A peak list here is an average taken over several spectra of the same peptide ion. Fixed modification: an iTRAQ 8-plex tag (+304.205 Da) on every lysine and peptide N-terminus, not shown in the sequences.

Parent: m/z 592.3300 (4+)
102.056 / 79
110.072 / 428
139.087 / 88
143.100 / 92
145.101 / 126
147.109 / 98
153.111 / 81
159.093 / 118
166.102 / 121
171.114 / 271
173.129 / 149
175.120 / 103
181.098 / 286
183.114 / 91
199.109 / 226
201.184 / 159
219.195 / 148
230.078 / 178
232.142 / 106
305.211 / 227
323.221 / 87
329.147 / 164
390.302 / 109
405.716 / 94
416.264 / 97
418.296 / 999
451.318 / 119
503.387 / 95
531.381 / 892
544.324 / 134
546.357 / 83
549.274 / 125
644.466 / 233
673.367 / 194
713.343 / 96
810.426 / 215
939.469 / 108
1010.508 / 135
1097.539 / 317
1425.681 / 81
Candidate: ILIPTVNDVSAEHEQALGR (confidence 99%)
Chemical formula: C96[13C]7H172N29[15N]O33; Bond coverage: 13 of 18; Protein: Purine nucleoside phosphoramidase (hinT, P0ACE7); Protein positions: 46-64; Taxon: Escherichia coli; Residues whose order the peaks leave open: P4-V6, N7-V9, A16-L17
Assignments: y(1)+ at 175.120; y(2)+ at 232.142; y(4)+ at 416.264; y(5)+ at 544.324; y(6)+ at 673.367; y(7)+ at 810.426; y(7)++ at 405.716; y(8)+ at 939.469; y(9)+ at 1010.508; y(10)+ at 1097.539; y(10)++ at 549.274; y(13)+ at 1425.681; y(13)++ at 713.343; b(1)+ at 418.296; b(2)+ at 531.381; b(3)+ at 644.466; a(1)+ at 390.302; a(2)+ at 503.387; LG internal at 171.114; PT-H2O internal at 181.098; PT internal at 199.109; ND internal at 230.078; VND internal at 329.147; imm. E at 102.056; imm. H at 110.072; intact tag at 305.211

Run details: Biological source: Escherichia coli. Fragmentation | HCD.